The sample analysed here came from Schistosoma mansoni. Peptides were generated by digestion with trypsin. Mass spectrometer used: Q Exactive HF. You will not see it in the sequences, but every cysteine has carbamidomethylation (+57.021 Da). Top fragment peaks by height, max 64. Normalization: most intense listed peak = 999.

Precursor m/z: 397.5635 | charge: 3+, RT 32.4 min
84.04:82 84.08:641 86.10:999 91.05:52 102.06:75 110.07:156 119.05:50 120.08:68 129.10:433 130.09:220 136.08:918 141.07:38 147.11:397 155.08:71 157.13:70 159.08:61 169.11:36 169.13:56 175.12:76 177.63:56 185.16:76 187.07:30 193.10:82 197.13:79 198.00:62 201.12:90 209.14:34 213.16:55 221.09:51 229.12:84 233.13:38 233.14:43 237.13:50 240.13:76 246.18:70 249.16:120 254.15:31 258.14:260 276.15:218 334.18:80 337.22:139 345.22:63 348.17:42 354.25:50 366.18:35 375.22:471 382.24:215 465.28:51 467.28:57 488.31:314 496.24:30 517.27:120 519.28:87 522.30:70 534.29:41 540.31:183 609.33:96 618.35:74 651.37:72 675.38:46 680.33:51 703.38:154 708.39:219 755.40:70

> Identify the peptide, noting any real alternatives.
KGPVTGYIVEK
How sure: near certain
Next best: none

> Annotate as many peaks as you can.
E-18 immonium (84.04), K-17 immonium (84.08), L/I immonium (86.10), E immonium (102.06), y1-18 (129.10), y1-17 (130.09), Y immonium (136.08), int. TG-18 (141.07), y1 (147.11), int. GP (155.08), int. TG (159.08), int. PV-28 (169.13), int. IV-28 (185.16), int. GY-28 (193.10), int. PV (197.13), int. VT (201.12), int. IV (213.16), int. GY (221.09), int. VE (229.12), b5-18^2 (233.14), int. GPV (254.15), y2-18 (258.14), y2 (276.15), int. GYI (334.18), a4 (354.25), y3 (375.22), b4 (382.24), b5-18 (465.28), y4 (488.31), b6-18 (522.30), b6 (540.31), y5 (651.37), a7 (675.38), b7 (703.38), y6 (708.39)

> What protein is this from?
non-specific serine/threonine protein kinase (A0A5K4ELN3), residues 3217 to 3227; number of other genes with the same peptide: 1.

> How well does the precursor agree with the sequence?
Calculated m/z: 397.5642; error: -1.7 ppm.

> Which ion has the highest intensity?
What appears at m/z 86.10 is L/I immonium, namely the immonium ion of leucine or isoleucine.

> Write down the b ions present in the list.
b4, b6 and b7.